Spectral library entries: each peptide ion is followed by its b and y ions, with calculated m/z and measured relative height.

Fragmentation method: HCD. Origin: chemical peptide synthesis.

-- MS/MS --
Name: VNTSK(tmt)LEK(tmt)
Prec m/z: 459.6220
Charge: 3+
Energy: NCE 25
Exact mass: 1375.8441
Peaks
(214.1186,26.0) (b2+)
(309.7048,1.0) (y3++)
(315.1663,6.0) (b3+)
(376.2757,26.0) (y1+)
(380.2318,5.0) (b5++)
(436.7738,2.0) (b6++)
(488.3338,25.0) (y4++)
(501.2951,2.0) (b7++)
(505.3183,34.0) (y2+)
(531.8498,46.0) (y5++)
(582.3737,100.0) (y6++)
(618.4024,32.0) (y3+)
(639.3951,31.0) (y7++)

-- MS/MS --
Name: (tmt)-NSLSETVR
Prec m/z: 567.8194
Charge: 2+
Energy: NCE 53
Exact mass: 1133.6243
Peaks
(175.1190,100.0) (y1+)
(274.1874,12.0) (y2+)
(344.2131,39.0) (b1+)
(375.2350,16.0) (y3+)
(431.2452,72.0) (b2+)
(504.2776,3.0) (y4+)
(544.3292,30.0) (b3+)
(591.3097,4.0) (y5+)
(631.3613,27.0) (b4+)
(704.3937,2.0) (y6+)
(760.4039,11.0) (b5+)
(791.4258,2.0) (y7+)

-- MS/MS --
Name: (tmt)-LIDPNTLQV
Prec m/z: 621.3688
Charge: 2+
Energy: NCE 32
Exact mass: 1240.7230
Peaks
(118.0863,2.0) (y1+)
(246.1448,27.0) (y2+)
(343.2543,10.0) (b1+)
(359.2289,4.0) (y3+)
(456.3383,14.0) (b2+)
(571.3653,100.0) (b3+)
(668.4180,11.0) (b4+)
(782.4610,40.0) (b5+)
(883.5087,54.0) (b6+)
(996.5927,29.0) (b7+)

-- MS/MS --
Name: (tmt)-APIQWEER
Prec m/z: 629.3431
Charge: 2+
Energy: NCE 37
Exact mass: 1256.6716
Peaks
(175.1190,80.0) (y1+)
(301.2073,93.0) (b1+)
(304.1616,71.0) (y2+)
(398.2601,10.0) (b2+)
(433.2041,6.0) (y3+)
(479.2431,2.0) (y7++)
(511.3441,33.0) (b3+)
(619.2834,11.0) (y4+)
(639.4027,65.0) (b4+)
(747.3420,14.0) (y5+)
(825.4821,19.0) (b5+)
(860.4261,8.0) (y6+)
(954.5247,23.0) (b6+)
(957.4789,100.0) (y7+)
(1083.5673,17.0) (b7+)

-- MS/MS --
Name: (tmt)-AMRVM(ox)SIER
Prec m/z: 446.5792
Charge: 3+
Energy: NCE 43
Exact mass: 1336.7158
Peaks
(175.1190,100.0) (y1+)
(209.1264,1.0) (y3++)
(294.6781,30.0) (b3++)
(301.2073,37.0) (b1+)
(304.1616,17.0) (y2+)
(344.2123,3.0) (b4++)
(417.2456,27.0) (y3+)
(417.7300,2.0) (b5++)
(432.2478,34.0) (b2+)
(453.7449,1.0) (y7++)
(461.2460,4.0) (b6++)
(504.2776,39.0) (y4+)
(651.3130,2.0) (y5+)

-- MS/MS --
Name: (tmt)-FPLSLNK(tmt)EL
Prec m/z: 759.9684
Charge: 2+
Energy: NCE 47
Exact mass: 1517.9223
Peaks
(377.2386,100.0) (b1+)
(474.2914,18.0) (b2+)
(587.3754,16.0) (b3+)
(618.4024,14.0) (y3+)
(674.4075,14.0) (b4+)
(732.4453,17.0) (y4+)
(787.4915,6.0) (b5+)
(845.5294,6.0) (y5+)
(932.5614,15.0) (y6+)
(1045.6455,4.0) (y7+)
(1142.6982,11.0) (y8+)

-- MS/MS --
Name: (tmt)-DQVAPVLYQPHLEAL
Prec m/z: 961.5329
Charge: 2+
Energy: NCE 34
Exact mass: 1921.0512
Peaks
(203.1390,2.0) (y2+)
(345.1971,18.0) (b1+)
(445.2657,9.0) (y4+)
(473.2557,27.0) (b2+)
(572.3242,43.0) (b3+)
(582.3246,8.0) (y5+)
(643.3613,100.0) (b4+)
(679.3774,34.0) (y6+)
(725.4086,12.0) (y13++)
(739.4037,42.0) (b11++)
(740.4140,8.0) (b5+)
(789.4379,5.0) (y14++)
(795.9457,14.0) (b12++)
(807.4359,2.0) (y7+)
(839.4824,57.0) (b6+)
(860.4670,29.0) (b13++)
(895.9855,12.0) (b14++)
(952.5665,63.0) (b7+)
(1083.5834,2.0) (y9+)
(1115.6299,33.0) (b8+)
(1243.6884,54.0) (b9+)
(1279.7045,3.0) (y11+)
(1350.7416,2.0) (y12+)

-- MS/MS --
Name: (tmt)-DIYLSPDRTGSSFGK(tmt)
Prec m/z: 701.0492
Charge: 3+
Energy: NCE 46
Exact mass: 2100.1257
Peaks
(345.1971,100.0) (b1+)
(376.2757,11.0) (y1+)
(433.2972,22.0) (y2+)
(458.2812,49.0) (b2+)
(534.8036,5.0) (y8++)
(580.3656,11.0) (y3+)
(621.3445,52.0) (b3+)
(640.8434,1.0) (y10++)
(667.3976,7.0) (y4+)
(734.4286,18.0) (b4+)
(754.4297,3.0) (y5+)
(811.4511,8.0) (y6+)
(821.4606,12.0) (b5+)
(863.4359,1.0) (b14++)
(912.4988,9.0) (y7+)
(918.5134,1.0) (b6+)
(1033.5403,3.0) (b7+)

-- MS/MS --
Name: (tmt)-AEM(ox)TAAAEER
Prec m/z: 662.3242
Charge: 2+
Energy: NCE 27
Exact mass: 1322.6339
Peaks
(175.1190,37.0) (y1+)
(301.2073,11.0) (b1+)
(304.1616,100.0) (y2+)
(430.2499,15.0) (b2+)
(433.2041,2.0) (y3+)
(504.2412,2.0) (y4+)
(575.2784,4.0) (y5+)
(577.2853,4.0) (b3+)
(646.3155,9.0) (y6+)
(678.3330,3.0) (b4+)
(747.3632,5.0) (y7+)
(820.4072,9.0) (b6+)
(891.4443,10.0) (b7+)
(894.3986,8.0) (y8+)
(1020.4869,63.0) (b8+)
(1023.4412,7.0) (y9+)
(1149.5295,20.0) (b9+)

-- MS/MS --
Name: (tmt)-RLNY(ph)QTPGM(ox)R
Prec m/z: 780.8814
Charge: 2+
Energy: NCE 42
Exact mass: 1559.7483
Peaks
(175.1190,100.0) (y1+)
(386.2713,65.0) (b1+)
(476.2286,7.0) (y4+)
(492.7469,21.0) (b5++)
(499.3554,19.0) (b2+)
(543.2708,11.0) (b6++)
(613.3983,15.0) (b3+)
(620.3079,7.0) (b8++)
(856.4280,11.0) (b4+)
(984.4866,11.0) (b5+)
(1085.5342,8.0) (b6+)
(1239.6084,9.0) (b8+)

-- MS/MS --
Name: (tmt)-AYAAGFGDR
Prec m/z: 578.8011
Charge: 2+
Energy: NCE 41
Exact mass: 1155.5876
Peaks
(175.1190,100.0) (y1+)
(276.1323,1.0) (y5++)
(290.1459,3.0) (y2+)
(301.2073,42.0) (b1+)
(347.1674,7.0) (y3+)
(464.2707,37.0) (b2+)
(494.2358,5.0) (y4+)
(535.3077,47.0) (b3+)
(551.2573,9.0) (y5+)
(606.3448,29.0) (b4+)
(622.2944,12.0) (y6+)
(663.3663,60.0) (b5+)
(693.3315,15.0) (y7+)
(810.4348,8.0) (b6+)
(856.3948,24.0) (y8+)
(867.4562,4.0) (b7+)
(982.4832,17.0) (b8+)